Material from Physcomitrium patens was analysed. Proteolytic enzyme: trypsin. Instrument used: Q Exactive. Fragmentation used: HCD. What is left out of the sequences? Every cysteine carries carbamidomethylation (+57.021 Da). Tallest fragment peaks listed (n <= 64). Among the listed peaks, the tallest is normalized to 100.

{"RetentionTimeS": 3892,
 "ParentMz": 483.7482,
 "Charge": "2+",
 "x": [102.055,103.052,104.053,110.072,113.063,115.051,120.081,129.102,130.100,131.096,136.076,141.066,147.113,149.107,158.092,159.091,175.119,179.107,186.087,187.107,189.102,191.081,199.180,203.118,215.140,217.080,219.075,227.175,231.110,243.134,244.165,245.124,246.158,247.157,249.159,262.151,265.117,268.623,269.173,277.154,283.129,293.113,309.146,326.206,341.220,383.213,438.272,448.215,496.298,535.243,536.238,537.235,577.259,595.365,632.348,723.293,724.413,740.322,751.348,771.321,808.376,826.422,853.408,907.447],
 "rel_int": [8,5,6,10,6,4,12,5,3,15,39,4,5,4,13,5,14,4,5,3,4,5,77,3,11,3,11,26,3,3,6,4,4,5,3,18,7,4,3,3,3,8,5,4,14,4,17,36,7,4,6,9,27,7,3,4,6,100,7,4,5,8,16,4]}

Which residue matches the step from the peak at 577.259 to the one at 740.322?
Spacing 163.063 -> tyrosine (Y), residue mass 163.063.

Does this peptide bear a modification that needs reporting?
No, there is none to report.

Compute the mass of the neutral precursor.
965.482 Da = 2 × (m/z − 1.00728).

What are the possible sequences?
{"LLYEGESR": 0.99}

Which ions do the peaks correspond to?
mz,ion
102.055,immonium E
136.076,immonium Y
158.092,y1-NH3
175.119,y1
199.180,a2
217.080,int(ES)
227.175,b2
245.124,y2-NH3
249.159,int(LY-CO)
262.151,y2
265.117,int(YE-CO)
277.154,int(LY)
293.113,int(YE)
448.215,y4
577.259,y5
723.293,y6-NH3
740.322,y6
853.408,y7